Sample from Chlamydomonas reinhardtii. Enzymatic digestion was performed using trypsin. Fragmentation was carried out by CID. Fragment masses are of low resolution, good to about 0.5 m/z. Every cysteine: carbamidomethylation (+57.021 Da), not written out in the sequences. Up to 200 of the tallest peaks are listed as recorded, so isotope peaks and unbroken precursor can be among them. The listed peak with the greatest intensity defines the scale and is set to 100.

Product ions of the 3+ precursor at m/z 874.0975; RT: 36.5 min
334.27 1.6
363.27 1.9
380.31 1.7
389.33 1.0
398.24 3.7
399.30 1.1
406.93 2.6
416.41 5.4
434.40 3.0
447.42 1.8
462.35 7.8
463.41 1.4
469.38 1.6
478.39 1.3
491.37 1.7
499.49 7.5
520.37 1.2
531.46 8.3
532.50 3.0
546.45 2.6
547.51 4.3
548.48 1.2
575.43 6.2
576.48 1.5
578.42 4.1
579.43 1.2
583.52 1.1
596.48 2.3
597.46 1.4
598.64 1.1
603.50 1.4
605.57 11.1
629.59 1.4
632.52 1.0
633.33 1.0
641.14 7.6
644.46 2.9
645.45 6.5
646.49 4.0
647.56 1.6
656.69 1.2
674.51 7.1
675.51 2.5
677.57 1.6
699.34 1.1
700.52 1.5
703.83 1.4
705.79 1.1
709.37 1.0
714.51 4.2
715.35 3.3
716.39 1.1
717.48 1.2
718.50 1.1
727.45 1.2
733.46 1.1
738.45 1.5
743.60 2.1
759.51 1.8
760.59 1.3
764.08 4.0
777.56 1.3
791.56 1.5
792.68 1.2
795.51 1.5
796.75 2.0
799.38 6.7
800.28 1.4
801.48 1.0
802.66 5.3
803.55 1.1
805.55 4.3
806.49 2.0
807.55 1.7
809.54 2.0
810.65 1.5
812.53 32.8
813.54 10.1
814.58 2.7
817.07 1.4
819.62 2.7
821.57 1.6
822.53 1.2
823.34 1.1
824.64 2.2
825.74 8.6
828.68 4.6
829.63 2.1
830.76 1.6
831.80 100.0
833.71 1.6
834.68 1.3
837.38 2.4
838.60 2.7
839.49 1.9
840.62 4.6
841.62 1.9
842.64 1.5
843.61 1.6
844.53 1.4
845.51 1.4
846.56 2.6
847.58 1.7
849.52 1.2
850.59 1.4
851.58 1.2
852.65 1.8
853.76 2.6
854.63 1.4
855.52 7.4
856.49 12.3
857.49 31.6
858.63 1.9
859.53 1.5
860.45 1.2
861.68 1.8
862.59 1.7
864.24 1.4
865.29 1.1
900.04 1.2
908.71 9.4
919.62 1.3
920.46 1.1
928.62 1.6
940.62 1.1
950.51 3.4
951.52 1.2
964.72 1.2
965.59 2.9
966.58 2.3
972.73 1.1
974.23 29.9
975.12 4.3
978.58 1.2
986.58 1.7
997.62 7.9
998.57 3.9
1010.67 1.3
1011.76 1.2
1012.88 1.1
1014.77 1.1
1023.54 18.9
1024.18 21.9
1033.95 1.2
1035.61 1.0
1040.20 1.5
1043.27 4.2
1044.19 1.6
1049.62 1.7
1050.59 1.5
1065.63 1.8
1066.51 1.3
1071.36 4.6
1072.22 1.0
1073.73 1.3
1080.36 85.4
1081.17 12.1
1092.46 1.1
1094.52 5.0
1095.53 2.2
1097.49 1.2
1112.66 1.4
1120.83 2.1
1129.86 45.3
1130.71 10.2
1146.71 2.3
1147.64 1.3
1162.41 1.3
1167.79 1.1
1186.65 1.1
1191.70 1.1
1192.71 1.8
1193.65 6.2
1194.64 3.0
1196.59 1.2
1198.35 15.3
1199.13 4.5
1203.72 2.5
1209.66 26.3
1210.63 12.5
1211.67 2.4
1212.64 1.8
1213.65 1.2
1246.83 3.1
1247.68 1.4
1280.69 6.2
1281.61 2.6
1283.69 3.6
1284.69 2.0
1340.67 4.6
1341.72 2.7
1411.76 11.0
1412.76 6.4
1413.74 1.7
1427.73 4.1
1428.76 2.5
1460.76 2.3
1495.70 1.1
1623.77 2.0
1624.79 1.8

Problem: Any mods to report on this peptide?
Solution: The answer is no.

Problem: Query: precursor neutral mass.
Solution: Neutral mass: 2619.271 Da; formula: (m/z − 1.00728) × 3.

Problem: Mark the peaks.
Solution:
831.80,y22(3+)
1080.36,y19(2+)
1129.86,y20(2+)
812.53,y7
974.23,y17(2+)
1209.66,y11
1023.54,y18(2+)
1198.35,y21(2+)
1210.63,y11 13C
605.57,y11(2+)
1411.76,b13
813.54,y7 13C
908.71,y16(2+)
997.62,y9
462.35,b5
641.14,y12(2+)
674.51,b7
1412.76,b13 13C
575.43,b6
1280.69,y12
1193.65,b11
1340.67,b12
828.68,y15(2+)
805.55,b8
578.42,y5
1427.73,y13
764.08,y14(2+)
998.57,y9 13C
1246.83,y22(2+)
1194.64,b11 13C
965.59,b9
1341.72,b12 13C
1281.61,y12 13C
1428.76,y13 13C
675.51,b7 13C
1623.77,b15
806.49,b8 13C
1624.79,b15 13C
576.48,b6 13C
463.41,b5 13C
579.43,y5 13C

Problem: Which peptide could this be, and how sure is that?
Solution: GAPHVLVMCEVFAPDGKPHSTNTR
Estimated confidence: very high